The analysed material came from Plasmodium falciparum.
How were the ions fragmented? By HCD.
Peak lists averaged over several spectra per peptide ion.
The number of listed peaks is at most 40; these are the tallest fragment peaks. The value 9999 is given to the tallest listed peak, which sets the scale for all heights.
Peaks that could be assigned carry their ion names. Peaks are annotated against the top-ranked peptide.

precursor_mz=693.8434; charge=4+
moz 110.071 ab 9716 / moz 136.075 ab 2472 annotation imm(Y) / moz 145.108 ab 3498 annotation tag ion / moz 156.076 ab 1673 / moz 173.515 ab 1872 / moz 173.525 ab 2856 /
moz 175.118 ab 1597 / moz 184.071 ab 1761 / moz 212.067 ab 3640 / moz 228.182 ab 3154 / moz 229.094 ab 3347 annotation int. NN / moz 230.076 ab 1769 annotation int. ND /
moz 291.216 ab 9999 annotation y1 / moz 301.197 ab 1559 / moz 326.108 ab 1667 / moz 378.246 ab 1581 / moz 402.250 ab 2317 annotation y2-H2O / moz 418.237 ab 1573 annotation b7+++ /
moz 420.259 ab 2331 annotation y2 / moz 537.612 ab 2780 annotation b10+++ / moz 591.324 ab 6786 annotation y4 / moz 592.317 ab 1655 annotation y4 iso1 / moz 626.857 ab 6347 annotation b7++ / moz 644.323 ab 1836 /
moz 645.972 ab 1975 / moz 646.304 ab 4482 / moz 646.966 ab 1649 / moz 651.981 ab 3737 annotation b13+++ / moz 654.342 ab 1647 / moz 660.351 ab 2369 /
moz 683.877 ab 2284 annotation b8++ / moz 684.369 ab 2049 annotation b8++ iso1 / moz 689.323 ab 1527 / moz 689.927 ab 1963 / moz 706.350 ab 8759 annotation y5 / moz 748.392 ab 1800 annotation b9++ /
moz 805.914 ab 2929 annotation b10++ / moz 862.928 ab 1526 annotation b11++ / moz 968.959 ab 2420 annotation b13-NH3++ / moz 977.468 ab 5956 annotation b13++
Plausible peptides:
#1 [iTRAQ4plex]-GK[iTRAQ4plex]YK[iTRAQ4plex]NNDNEDNNDIDGNEK[iTRAQ4plex] [0.99]
Modifications: an iTRAQ 4-plex tag on the N-terminus, an iTRAQ 4-plex tag on K2, an iTRAQ 4-plex tag on K4 and an iTRAQ 4-plex tag on K19 | Intensity explained: 61% | Backbone bonds with an ion: 10 of 18